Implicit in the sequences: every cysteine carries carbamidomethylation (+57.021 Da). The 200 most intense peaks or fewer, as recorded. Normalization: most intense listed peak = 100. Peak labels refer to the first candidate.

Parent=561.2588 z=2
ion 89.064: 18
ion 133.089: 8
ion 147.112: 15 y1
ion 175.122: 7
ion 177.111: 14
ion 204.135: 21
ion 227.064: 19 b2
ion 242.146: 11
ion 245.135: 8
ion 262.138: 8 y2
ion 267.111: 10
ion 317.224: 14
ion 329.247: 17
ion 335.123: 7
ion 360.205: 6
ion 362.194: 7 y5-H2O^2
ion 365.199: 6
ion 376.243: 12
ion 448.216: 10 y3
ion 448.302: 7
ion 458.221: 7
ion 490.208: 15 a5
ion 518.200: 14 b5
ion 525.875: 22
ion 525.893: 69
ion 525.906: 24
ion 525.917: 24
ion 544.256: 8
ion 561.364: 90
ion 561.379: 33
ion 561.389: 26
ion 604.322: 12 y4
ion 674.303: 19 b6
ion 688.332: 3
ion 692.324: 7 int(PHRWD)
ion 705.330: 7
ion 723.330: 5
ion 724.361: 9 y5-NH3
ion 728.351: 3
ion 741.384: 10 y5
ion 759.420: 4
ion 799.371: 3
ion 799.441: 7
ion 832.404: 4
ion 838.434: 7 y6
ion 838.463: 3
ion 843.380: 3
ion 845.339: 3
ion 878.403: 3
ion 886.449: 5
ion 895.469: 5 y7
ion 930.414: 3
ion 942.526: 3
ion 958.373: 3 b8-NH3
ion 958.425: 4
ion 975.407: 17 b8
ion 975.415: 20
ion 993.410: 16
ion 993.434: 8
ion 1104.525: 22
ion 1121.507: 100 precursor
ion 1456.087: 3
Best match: EN[Ammonia-loss]GPHRWDK 75%

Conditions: Sample conditions: organism: Helicobacter pylori. Digestion of the proteins employed trypsin.